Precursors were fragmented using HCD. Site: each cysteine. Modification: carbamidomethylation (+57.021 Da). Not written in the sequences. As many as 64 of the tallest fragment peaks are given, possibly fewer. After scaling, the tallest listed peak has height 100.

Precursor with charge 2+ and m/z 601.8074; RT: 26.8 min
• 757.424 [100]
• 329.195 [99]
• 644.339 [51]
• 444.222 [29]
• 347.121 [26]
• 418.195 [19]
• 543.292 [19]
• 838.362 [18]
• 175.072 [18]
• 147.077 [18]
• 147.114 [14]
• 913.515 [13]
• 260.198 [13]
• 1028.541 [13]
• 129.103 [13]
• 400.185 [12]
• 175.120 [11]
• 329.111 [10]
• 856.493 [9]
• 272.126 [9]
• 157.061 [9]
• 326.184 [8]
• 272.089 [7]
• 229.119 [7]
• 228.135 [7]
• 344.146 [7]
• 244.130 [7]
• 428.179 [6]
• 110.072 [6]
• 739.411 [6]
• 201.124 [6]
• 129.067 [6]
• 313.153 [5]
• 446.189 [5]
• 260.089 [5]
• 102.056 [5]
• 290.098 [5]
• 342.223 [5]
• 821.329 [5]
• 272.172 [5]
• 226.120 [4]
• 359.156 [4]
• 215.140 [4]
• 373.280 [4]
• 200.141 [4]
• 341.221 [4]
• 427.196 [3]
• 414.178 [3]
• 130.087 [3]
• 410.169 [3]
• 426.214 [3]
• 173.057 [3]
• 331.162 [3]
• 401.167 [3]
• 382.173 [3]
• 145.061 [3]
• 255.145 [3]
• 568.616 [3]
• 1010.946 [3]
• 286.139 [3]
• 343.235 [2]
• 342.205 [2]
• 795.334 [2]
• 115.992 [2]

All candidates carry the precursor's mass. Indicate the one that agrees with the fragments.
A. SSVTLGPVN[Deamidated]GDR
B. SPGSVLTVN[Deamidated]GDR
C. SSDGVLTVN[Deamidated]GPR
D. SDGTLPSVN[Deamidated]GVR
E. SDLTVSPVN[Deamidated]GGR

Best fit: C
The matched b and y ions number 3 for A, 1 for B, 14 for C, 2 for D and 1 for E.

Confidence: 99%
Assigned peaks: {"175.120": "y1+", "272.172": "y2+", "329.195": "y3+", "444.222": "y4+", "543.292": "y5+", "644.339": "y6+", "757.424": "y7+", "856.493": "y8+", "913.515": "y9+", "1028.541": "y10+", "175.072": "b2+", "290.098": "b3+", "347.121": "b4+", "446.189": "b5+", "255.145": "y2-NH3+", "426.214": "y4-H2O+", "427.196": "y4-NH3+", "739.411": "y7-H2O+", "157.061": "b2-H2O+", "272.089": "b3-H2O+", "329.111": "b4-H2O+", "428.179": "b5-H2O+", "147.077": "a2+", "418.195": "a5+", "145.061": "internal DG-CO", "173.057": "internal DG", "201.124": "internal TV", "215.140": "internal LT", "260.089": "internal SDG", "272.126": "internal DGV", "359.156": "internal SDGV"}